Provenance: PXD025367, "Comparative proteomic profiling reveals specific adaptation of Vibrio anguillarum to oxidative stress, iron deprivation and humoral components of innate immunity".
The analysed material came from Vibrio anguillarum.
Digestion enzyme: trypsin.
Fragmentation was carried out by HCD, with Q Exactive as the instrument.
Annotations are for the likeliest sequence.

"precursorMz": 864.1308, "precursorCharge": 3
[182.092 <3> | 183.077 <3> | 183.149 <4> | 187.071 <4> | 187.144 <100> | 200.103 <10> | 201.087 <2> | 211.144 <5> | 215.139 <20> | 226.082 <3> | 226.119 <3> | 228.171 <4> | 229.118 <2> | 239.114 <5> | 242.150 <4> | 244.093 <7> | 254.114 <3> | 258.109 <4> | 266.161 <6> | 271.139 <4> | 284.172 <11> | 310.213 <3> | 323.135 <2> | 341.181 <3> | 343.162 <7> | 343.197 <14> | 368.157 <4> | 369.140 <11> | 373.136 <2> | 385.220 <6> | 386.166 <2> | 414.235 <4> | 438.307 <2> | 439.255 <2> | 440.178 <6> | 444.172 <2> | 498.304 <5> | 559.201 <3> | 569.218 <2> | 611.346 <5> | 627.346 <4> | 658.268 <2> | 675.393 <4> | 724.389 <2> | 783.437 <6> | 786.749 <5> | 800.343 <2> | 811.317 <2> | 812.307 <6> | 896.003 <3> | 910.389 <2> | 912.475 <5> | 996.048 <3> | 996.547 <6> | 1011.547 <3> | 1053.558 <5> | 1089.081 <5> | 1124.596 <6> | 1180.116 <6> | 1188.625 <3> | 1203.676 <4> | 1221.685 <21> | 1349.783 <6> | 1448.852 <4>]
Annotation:
  284.172 y2 +HK
  385.220 y3 +T
  498.304 y4 +L
  627.346 y5 +E
  783.437 y7 +GV
  912.475 y8 +E
  1011.547 y9 +V
  1221.685 y11 +PL
  611.346 y11(2+)
  1349.783 y12 +K
  675.393 y12(2+)
  1448.852 y13 +V
  896.003 y16(2+) +NEV
  996.048 y18(2+) +AE
  1053.558 y19(2+) +D
  1089.081 y20(2+) +A
  1124.596 y21(2+) +A
  1188.625 y22(2+) +Q
  215.139 b2 +TI
  343.197 b3 +Q
  414.235 b4 +A
  266.161 y2-H2O
  1203.676 y11-H2O
  1180.116 y22-NH3(2+)
  187.144 a2
  183.077 internal AE-H2O
  183.149 internal PL-CO
  187.071 internal AD
  200.103 internal QA
  201.087 internal AE
  211.144 internal PL
  226.082 internal EN-H2O
  228.171 internal VK
  229.118 internal EV
  239.114 internal TH
  242.150 internal IQ
  244.093 internal EN
  258.109 internal AAD
  271.139 internal QAA
  310.213 internal PLV
  343.162 internal NEV
  373.136 internal ENE
  386.166 internal QAAD
  438.307 internal VKPL
  439.255 internal PLVE
  444.172 internal AENE
  996.547 y18(2+)+i
Best candidate: TIQAADAENEVVKPLVEGVELTHK
Reliability: almost certain, 99%
Modified residues: none | Monoisotopic mass: 2589.3650 Da | Error: +2.2 ppm | Matched intensity: 85% | Cleavages seen: 16 of 23 | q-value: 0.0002 | Protein: Protein GrpE (grpE, A0A1V9JW21) | Residues: 116-139 | Precursor neutral mass: 2589.371 Da | Residues whose order the peaks leave open: T1-I2, A7-E8, N9-V11, P14-L15, G18-V19, H23-K24